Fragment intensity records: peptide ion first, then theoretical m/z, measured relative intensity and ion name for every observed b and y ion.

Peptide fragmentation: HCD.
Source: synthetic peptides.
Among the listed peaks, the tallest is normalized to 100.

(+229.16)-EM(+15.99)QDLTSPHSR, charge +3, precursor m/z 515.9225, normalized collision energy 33
-----
175.119|64 y1
200.109|16 y3++
248.635|40 y4++
292.151|10 y5++
342.675|16 y6++
359.213|13 b1
399.210|14 y3
496.263|90 y4
506.248|26 b2
583.295|69 y5
634.307|13 b3
684.342|100 y6
749.334|82 b4
797.426|17 y7
862.418|19 b5
912.453|6 y8
963.465|5 b6
-----